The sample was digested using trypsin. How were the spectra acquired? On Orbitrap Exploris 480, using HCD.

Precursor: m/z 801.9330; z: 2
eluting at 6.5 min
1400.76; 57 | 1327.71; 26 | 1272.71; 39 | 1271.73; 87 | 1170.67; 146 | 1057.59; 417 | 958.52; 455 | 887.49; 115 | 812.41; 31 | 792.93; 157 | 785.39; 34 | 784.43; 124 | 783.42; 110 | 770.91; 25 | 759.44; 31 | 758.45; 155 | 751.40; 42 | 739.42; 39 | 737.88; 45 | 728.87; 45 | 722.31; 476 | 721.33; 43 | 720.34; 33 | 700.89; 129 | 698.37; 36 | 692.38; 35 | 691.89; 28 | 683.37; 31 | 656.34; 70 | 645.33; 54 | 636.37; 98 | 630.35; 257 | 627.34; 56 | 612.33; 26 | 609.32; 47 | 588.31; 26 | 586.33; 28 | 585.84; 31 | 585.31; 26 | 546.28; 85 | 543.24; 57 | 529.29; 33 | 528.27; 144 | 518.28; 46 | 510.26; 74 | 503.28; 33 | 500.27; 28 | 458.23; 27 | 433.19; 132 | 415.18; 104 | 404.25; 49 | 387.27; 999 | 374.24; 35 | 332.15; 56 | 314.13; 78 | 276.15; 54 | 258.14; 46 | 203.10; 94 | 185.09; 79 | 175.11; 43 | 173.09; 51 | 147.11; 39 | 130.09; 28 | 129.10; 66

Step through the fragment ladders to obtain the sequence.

Converting the precursor at m/z 801.9330 (2+) to neutral mass gives 1601.851 Da.

y ladder, starting at 19.018 for water plus a proton, read from the C-terminus:
y1 147.11: +128.09 = K
y2 276.15: +129.04 = E
y3 404.25: +128.10 = K
y5 630.35: +226.10 = possibly E + P
y6 758.45: +128.10 = K
y7 887.49: +129.04 = E
y8 958.52: +71.03 = A
y9 1057.59: +99.07 = V
y10 1170.67: +113.08 = L/I
y11 1271.73: +101.06 = T
y12 1400.76: +129.03 = E
How far from the last y ion to MH+? 202.10 = a gap consistent with T + T

b series, read from the N-terminus, beginning at a proton (1.007):
b2 203.10: +202.09 = possibly A + M, or C + V, or T + T
b3 332.15: +129.05 = E
b4 433.19: +101.04 = T
b5 546.28: +113.09 = L/I
b 1327.71: +781.43 = a gap, left open
Last b ion to MH+ minus water: 257.14 = possibly E + K, or R + T

These singly charged ions give only part of the sequence: {202.09}ETLVAEK{226.10}KEK. L is written for L/I.

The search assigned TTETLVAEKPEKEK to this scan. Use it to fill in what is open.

TT weighs 202.095, for the gap of 202.09.
PE weighs 226.095, for the gap of 226.10.
Total: 1601.851 Da calculated, 1601.851 Da from the precursor.

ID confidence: 0.99
Peak identities:
mz,ion
129.10,y(1)-H2O
130.09,y(1)-NH3
147.11,y(1)
175.11,a(2)
185.09,b(2)-H2O
203.10,b(2)
258.14,y(2)-H2O
276.15,y(2)
314.13,b(3)-H2O
332.15,b(3)
404.25,y(3)
415.18,b(4)-H2O
433.19,b(4)
518.28,a(5)
528.27,b(5)-H2O
529.29,y(9)(2+)
546.28,b(5)
585.84,y(10)(2+)
612.33,y(5)-H2O
627.34,b(6)-H2O
630.35,y(5)
636.37,y(11)(2+)
691.89,y(12)-H2O(2+)
692.38,y(12)-NH3(2+)
698.37,b(7)-H2O
700.89,y(12)(2+)
728.87,b(13)(2+)
751.40,y(13)(2+)
758.45,y(6)
792.93,p-H2O(2+)
887.49,y(7)
958.52,y(8)
1057.59,y(9)
1170.67,y(10)
1271.73,y(11)
1327.71,b(12)
1400.76,y(12)